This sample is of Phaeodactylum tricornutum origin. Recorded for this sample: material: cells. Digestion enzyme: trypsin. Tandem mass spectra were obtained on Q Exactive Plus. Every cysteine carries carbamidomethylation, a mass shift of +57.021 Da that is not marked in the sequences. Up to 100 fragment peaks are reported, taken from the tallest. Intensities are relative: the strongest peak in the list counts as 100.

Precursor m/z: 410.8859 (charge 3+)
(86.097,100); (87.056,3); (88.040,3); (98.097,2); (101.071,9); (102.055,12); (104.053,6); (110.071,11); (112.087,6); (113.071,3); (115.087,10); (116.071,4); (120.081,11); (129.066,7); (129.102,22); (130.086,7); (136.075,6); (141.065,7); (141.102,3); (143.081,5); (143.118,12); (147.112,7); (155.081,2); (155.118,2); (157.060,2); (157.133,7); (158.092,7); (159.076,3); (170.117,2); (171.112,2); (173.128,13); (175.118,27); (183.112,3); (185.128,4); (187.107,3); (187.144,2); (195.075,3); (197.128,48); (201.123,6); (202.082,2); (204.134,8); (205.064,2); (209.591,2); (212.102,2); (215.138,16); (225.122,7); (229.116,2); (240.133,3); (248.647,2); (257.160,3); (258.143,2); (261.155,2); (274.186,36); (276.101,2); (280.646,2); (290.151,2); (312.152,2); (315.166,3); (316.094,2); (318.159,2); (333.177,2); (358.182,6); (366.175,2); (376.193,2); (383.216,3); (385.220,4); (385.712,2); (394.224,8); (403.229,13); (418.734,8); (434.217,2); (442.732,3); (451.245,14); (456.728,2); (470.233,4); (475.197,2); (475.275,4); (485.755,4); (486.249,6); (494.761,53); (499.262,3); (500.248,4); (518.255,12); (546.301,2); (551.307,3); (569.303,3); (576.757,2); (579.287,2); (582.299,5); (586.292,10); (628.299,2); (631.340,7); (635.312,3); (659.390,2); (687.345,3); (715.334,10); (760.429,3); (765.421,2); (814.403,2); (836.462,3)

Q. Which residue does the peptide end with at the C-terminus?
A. Residue: arginine (R).

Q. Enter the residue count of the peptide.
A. 10 residues in total.

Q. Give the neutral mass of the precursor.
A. The neutral mass is 1229.636 Da, from (m/z − 1.00728) × 3.

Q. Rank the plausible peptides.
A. ELSNRLDEVR
Probability correct: 99%

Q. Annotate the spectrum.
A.
mz,ion
86.097,immonium L/I
87.056,immonium N
88.040,immonium D
102.055,a1
112.087,immonium R-NH3
158.092,y1-NH3
173.128,int. LS-CO
175.118,y1
183.112,int. LS-H2O
201.123,int. LS
202.082,int. SN
215.138,a2
225.122,b2-H2O
229.116,int. LD
257.160,y2-NH3
274.186,y2
312.152,b3-H2O
315.166,int. LSN
358.182,int. SNR
385.220,y3-H2O
385.712,y6-NH3^2
394.224,y6^2
403.229,y3
442.732,y7-NH3^2
451.245,y7^2
470.233,b8-H2O^2
485.755,y8-H2O^2
486.249,y8-NH3^2
494.761,y8^2
499.262,int. NRLD
500.248,y4-H2O
518.255,y4
551.307,y9^2
582.299,b5-H2O
631.340,y5

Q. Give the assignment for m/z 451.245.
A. The peak at m/z 451.245 comes from y7^2, that is, the last 7 residues (NRLDEVR), charge 2+.

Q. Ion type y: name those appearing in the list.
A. y1, y2, y3, y4, y5, y6, y7, y8 and y9.

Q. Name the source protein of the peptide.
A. Uncharacterized protein (PTTT1_LOCUS26294, A0A8J9X7H2), residues 49 to 58.